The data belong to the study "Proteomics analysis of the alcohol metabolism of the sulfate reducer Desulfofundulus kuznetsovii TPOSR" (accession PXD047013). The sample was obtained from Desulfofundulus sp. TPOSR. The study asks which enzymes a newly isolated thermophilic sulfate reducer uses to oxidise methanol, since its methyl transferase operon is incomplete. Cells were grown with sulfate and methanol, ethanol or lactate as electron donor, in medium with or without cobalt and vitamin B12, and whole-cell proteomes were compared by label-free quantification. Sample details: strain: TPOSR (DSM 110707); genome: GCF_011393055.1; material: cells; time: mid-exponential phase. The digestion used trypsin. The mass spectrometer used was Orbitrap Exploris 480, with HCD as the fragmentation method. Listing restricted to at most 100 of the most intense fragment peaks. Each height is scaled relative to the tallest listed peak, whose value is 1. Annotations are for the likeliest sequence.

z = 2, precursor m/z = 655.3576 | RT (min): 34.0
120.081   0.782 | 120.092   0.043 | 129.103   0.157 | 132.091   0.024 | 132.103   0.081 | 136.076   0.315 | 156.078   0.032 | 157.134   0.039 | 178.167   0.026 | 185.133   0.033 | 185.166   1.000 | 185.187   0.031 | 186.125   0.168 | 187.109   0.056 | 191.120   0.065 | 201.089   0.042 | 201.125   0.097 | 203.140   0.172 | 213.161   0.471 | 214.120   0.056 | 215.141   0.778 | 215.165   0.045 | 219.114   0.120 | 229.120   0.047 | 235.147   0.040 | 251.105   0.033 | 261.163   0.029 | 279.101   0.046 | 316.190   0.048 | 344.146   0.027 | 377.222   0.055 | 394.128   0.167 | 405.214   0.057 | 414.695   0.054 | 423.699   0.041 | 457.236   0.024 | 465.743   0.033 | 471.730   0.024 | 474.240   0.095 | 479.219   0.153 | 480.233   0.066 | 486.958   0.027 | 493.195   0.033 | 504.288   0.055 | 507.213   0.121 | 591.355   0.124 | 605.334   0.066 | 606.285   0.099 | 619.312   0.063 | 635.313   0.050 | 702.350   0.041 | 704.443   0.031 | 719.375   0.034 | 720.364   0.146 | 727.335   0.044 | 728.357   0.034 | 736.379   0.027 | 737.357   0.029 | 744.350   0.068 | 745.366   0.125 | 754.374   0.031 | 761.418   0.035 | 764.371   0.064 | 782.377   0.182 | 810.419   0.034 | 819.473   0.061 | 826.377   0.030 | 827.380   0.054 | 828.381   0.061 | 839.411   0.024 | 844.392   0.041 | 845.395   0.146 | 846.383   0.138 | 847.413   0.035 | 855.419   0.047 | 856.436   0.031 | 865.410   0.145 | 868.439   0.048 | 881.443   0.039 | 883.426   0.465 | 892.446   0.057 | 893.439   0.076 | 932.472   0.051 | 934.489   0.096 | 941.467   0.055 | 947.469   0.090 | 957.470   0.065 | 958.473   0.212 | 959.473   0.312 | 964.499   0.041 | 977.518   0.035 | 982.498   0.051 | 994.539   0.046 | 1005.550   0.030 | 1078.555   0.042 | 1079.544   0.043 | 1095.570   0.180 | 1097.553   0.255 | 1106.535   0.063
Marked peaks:
215.141 → y2
316.190 → y3
591.355 → y5
704.443 → y6
819.473 → y7
934.489 → y8
1097.553 → y9
213.161 → b2
606.285 → b5
719.375 → b6
994.539 → b8
1095.570 → b9
1079.544 → y9-H2O
977.518 → b8-NH3
1078.555 → b9-NH3
185.166 → a2
201.125 → internal DI-CO
229.120 → internal DI
251.105 → internal YD-CO
279.101 → internal YD
344.146 → internal DDI
377.222 → internal KFT
394.128 → internal YDD
493.195 → internal VYDD
504.288 → internal DIKF
507.213 → internal YDDI
120.081 → immonium F
136.076 → immonium Y
Putative IDs:
- IVYDDIKFTPV (99%)
Mods: none | Formula: C63H96N12O18 | Theoretical neutral mass: 1308.6966 Da | Mass error: +3.1 ppm | Backbone bonds with an ion: 7 of 10 | Protein match: Bacillopeptidase F (SAMN02745219_03208, A0A1M6LPT4) | Precursor neutral mass: 1308.701 Da | Cleavage: one end was not made by the enzyme